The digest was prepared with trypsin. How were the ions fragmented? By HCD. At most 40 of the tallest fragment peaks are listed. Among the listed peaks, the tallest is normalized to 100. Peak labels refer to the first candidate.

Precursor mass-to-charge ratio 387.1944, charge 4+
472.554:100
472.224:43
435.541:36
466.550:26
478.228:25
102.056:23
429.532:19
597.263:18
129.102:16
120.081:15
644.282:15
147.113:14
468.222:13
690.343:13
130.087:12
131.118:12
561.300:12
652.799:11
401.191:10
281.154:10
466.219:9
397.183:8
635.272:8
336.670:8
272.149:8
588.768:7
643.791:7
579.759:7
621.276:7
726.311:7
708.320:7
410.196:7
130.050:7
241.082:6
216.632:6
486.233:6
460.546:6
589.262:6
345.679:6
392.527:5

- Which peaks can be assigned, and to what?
  y1	147.11
y3²⁺	216.63
y4	561.30
y4²⁺	281.15
y5	690.34
y5²⁺	345.68
y6²⁺	410.20
y9³⁺	392.53
y10³⁺	435.54
y11³⁺	478.23
y1-H2O	129.10
y1-NH3	130.09
y4-H2O²⁺	272.15
y5-H2O²⁺	336.67
y6-H2O²⁺	401.19
y11-NH3²⁺	708.32
int ERAE	486.23
imm. E	102.06

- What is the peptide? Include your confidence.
  LQERAEEEEREK
Match probability: 99%